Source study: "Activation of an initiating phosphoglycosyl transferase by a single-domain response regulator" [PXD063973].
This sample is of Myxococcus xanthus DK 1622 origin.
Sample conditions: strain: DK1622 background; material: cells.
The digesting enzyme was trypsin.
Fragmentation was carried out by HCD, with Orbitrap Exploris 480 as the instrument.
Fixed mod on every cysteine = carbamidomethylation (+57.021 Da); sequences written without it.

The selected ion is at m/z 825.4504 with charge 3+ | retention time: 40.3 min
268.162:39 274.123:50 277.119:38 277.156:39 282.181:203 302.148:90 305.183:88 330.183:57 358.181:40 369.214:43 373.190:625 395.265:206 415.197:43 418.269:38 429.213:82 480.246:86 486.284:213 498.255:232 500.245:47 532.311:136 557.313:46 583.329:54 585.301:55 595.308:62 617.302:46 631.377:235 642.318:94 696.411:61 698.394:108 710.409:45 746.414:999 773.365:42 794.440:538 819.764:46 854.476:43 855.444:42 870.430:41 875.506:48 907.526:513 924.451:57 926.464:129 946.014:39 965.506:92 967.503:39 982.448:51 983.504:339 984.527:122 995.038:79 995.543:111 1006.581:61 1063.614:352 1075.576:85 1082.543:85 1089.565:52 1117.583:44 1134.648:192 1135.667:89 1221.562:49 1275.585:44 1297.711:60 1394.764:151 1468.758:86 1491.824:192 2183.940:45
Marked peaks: 274.123 -> internal-LC; 277.156 -> internal-LY; 305.183 -> y3; 369.214 -> internal-PIGT; 373.190 -> b3; 418.269 -> y4; 429.213 -> internal-PPYA; 498.255 -> internal-PIGTE; 532.311 -> y5; 583.329 -> b5; 585.301 -> internal-PPYAGV; 595.308 -> internal-PIGTEP; 631.377 -> y6; 696.411 -> b6; 746.414 -> y14^2+; 794.440 -> y7; 819.764 -> parent-NH3^3+; 854.476 -> b8; 907.526 -> y8; 965.506 -> b9-H2O; 995.038 -> y19^2+; 995.543 -> y19^2+ 13C; 1006.581 -> y9; 1063.614 -> y10; 1134.648 -> y11; 1297.711 -> y12; 1394.764 -> y13; 1468.758 -> b14; 1491.824 -> y14
Match: VLCIPIGTEPPYAGVLYVNLSAK
How sure: 99%
Modified residues: only the fixed ones
Molecular formula: C115H184N26O32S
Calculated mass: 2473.3291 Da
Mass error: +0.1 ppm
Share of listed intensity explained: 65%
Bond coverage: 17 of 22
Precursor neutral mass: 2473.329 Da
Order taken from the database: V1-C3, G7-T8, S21-K23